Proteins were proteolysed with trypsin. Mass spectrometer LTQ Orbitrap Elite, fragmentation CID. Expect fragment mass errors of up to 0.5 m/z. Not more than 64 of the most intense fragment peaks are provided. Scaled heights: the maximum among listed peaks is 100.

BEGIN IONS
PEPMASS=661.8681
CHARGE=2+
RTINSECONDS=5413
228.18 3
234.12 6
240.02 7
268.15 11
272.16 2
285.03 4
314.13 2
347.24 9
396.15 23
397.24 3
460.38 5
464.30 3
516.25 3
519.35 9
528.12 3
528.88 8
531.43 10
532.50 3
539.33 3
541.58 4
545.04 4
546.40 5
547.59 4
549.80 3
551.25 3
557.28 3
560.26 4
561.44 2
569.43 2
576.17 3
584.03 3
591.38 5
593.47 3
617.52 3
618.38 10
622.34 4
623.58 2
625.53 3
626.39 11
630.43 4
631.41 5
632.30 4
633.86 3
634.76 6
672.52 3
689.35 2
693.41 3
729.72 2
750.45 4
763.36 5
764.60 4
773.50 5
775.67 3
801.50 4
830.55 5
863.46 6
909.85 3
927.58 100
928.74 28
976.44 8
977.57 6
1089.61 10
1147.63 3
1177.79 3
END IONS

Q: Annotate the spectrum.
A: y2+ +SK at 234.12 | y3+ +I at 347.24 | y4+ +I at 460.38 | y5+ +A at 531.43 | y7+ +EL at 773.50 | y8+ +G at 830.55 | y9+ +P at 927.58 | y9++ at 464.30 | b3+ +[-17.0265]-QGV at 268.15 | b4+ +Q at 396.15 | b9+ at 863.46 | b10+ +I at 976.44 | b11+ +I at 1089.61 | y6-H2O+ at 626.39 | y10-H2O++ at 519.35 | b4+ isotope at 397.24 | y5+ isotope at 532.50 | y9+ isotope at 928.74 | b10+ isotope at 977.57

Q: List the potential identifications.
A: [-17.0265]-QGVQPGELAIISK 99%

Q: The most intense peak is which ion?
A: You are looking at y9+ at m/z 927.58, which corresponds to the last 9 residues (PGELAIISK), charge 1+.

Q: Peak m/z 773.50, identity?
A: m/z 773.50 is assigned as y7+, that is, the last 7 residues (ELAIISK), charge 1+.